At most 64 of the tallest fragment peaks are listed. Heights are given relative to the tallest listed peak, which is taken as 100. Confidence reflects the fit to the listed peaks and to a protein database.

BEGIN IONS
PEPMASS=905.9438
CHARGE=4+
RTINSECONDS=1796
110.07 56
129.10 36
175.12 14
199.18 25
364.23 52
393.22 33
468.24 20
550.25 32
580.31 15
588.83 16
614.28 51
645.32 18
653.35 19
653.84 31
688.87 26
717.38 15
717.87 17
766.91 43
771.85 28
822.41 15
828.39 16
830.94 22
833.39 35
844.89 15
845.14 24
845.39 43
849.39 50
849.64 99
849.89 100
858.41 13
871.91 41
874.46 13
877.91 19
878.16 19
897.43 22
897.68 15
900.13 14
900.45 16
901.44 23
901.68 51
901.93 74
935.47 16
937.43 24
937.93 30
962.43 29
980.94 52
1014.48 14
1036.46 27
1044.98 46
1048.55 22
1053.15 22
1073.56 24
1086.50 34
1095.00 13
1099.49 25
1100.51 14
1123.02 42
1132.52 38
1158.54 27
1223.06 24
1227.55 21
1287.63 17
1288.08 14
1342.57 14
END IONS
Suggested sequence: LLHTDFHALKEAGVQSMSLSLDGAHESTHDAFR
ID confidence: 0.99
Calculated monoisotopic mass: 3619.7478 Da
Precursor mass error: -0.5 ppm
Cleavages seen: 23 of 32
From protein: Radical SAM domain protein (Amuc_0792, B2UQ91)
Observed mass: 3619.746 Da
Order not shown by the fragments: L1-H3, T4-D5, F6-A8, S20-L21, G23-A24, S27-T28, H29-D30
Ions assigned: 110.07 = H immonium, 175.12 = y1, 199.18 = a2, 364.23 = b3, 393.22 = y3, 468.24 = b8++, 550.25 = y9++, 580.31 = b5, 588.83 = b10++, 614.28 = y11++, 645.32 = y5, 653.35 = b11++, 688.87 = b12++, 717.38 = b13++, 766.91 = b14++, 771.85 = y14++, 828.39 = y15++, 830.94 = b15++, 833.39 = y7, 858.41 = y24+++, 871.91 = y16++, 874.46 = b16++, 901.44 = prec-H2O++++, 901.68 = prec-NH3++++, 901.93 = prec-NH3++++ iso1, 935.47 = b8, 937.43 = y17++, 937.93 = y17++ iso1, 962.43 = y8, 980.94 = y18++, 1014.48 = y28+++, 1036.46 = y19-NH3++, 1044.98 = y19++, 1048.55 = b9, 1086.50 = y30+++, 1099.49 = y9, 1100.51 = b31+++, 1123.02 = y21++, 1158.54 = y22++, 1223.06 = y23++, 1227.55 = y11, 1342.57 = y12

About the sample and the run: This one is from Akkermansia muciniphila ATCC BAA-835. Digest: trypsin. Note that the data were acquired on Orbitrap Exploris 480 with HCD fragmentation.